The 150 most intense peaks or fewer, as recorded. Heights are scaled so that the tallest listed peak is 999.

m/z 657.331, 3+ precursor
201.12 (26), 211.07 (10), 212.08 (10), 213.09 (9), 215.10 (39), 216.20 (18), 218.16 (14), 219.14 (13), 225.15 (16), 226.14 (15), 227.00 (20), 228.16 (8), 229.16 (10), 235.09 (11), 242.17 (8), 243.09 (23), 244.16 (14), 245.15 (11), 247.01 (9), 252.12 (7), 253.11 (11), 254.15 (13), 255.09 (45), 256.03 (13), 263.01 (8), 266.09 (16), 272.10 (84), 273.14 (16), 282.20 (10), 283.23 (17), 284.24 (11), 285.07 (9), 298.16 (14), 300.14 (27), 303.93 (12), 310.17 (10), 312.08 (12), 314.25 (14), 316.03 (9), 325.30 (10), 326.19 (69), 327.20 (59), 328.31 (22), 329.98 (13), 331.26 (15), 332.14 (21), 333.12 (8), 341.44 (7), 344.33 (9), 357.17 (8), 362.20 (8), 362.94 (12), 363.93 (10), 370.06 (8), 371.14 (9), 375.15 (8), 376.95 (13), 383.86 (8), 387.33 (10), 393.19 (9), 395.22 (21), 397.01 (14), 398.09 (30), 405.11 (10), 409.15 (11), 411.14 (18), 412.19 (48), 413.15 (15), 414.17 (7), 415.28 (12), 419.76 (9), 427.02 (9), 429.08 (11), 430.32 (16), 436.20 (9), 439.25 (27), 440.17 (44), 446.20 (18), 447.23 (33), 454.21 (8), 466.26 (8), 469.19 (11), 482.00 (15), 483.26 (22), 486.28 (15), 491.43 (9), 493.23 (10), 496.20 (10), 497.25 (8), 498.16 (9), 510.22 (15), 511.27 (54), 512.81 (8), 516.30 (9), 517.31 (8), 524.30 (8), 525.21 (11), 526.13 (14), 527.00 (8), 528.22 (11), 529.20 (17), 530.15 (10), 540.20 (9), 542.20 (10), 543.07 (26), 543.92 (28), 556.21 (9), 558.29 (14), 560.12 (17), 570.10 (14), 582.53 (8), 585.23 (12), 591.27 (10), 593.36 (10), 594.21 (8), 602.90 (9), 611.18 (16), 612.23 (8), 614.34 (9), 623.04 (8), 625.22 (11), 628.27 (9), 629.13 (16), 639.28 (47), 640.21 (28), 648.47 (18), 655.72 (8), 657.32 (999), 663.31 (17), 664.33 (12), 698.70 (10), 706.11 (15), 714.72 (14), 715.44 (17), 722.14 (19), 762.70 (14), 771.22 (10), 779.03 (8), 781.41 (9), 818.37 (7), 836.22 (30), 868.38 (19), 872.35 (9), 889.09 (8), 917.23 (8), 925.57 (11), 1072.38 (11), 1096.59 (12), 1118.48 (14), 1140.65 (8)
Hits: {"WIEITTSDVFDHNHKK": 0.99}
Modified residues: none | Elemental formula: C89H132N24O27 | Theoretical neutral mass: 1968.9694 Da | Explained intensity: 8%
Fragment assignments: 412.19 (y3), 663.31 (y5), 925.57 (y7), 512.81 (y8++), 836.22 (y14++), 300.14 (b2), 429.08 (b3), 542.20 (b4), 272.10 (a2), 413.15 (y3 iso1)

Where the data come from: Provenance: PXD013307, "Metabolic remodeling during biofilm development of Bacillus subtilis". In terms of species, the sample is from Bacillus subtilis subsp. subtilis NCIB 3610 = ATCC 6051 = DSM 10. Sample details: strain: NCIB 3610; material: pellicle biofilm cells; time: 32 h. Digest: trypsin. Dissociation method: HCD. The fragment scans are low resolution (about ±0.5 m/z).